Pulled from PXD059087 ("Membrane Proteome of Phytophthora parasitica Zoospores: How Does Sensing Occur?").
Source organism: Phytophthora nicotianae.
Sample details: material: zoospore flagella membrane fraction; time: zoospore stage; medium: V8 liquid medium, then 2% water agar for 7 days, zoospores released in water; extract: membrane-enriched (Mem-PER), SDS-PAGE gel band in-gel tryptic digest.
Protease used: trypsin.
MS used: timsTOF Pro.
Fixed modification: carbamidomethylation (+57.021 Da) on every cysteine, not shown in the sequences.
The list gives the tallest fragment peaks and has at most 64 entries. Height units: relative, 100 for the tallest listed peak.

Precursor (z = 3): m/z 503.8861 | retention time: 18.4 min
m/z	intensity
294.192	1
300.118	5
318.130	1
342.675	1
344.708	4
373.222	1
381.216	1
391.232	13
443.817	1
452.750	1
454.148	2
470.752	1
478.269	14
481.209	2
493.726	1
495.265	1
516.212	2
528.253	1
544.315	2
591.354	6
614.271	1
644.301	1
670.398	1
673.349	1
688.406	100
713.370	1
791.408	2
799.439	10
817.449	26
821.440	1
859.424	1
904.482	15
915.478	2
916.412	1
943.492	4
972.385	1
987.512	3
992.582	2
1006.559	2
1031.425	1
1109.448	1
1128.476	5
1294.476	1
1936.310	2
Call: FAYPDCLESHDR (confidence 0.90)
Calculated monoisotopic mass: 1508.6354 Da
Bond coverage: 3 of 11
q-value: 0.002
Observed mass: 1508.636 Da
Annotation: 516.212 (y8^2), 916.412 (y7), 1031.425 (y8), 1128.476 (y9)
Probably mixed in: TSEPISPFK (2+), giving 318.130 (b3), 391.232 (y3), 478.269 (y4), 591.354 (y5), 688.406 (y6), 817.449 (y7), 859.424 (b8), 904.482 (y8)